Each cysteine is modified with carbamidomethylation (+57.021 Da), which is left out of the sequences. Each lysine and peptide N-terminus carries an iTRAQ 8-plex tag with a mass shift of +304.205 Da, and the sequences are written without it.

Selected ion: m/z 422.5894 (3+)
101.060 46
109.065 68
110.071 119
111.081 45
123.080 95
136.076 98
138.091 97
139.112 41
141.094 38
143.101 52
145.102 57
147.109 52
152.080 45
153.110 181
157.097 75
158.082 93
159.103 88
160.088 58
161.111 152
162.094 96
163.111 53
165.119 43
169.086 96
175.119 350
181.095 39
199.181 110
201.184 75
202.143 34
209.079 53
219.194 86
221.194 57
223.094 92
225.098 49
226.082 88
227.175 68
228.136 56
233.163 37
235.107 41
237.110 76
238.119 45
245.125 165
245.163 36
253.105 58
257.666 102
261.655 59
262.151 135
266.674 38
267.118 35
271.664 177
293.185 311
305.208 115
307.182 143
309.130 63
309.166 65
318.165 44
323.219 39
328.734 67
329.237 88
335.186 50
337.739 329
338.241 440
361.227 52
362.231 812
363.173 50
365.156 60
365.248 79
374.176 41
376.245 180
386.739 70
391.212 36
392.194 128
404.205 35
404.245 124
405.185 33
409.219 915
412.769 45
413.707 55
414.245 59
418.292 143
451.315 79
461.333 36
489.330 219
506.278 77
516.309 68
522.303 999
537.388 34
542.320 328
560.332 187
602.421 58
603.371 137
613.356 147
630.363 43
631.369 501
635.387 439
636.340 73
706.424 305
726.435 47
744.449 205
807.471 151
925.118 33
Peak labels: 522.30 = y4, 409.22 = y3, 362.23 = b1, 631.37 = b4, 635.39 = y5, 175.12 = y1, 542.32 = b3-H2O, 706.42 = y6, 744.45 = b5, 560.33 = b3, 245.13 = y2-NH3, 807.47 = y7, 613.36 = b4-H2O, 262.15 = y2, 392.19 = y3-NH3, 199.18 = int. LI-CO, 227.18 = int. LI, 261.66 = y4++, 235.11 = int. FS, 391.21 = y3-H2O
Putative peptide: GPTALIFSR
Certainty: 99%
PTMs: only the fixed ones
Chemical formula: C51[13C]7H96N15[15N]O15
Monoisotopic mass: 1264.7446 Da
Mass error: +1.4 ppm
Intensity explained: 48%
Bond coverage: 8 of 8
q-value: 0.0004
Measured neutral mass: 1264.746 Da
Stretches of unproven order: none

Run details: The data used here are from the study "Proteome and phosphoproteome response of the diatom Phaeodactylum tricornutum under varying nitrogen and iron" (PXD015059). The analysed material came from Phaeodactylum tricornutum. Conditions of this sample: material: cells. Enzyme: trypsin. Acquired on LTQ Orbitrap Velos.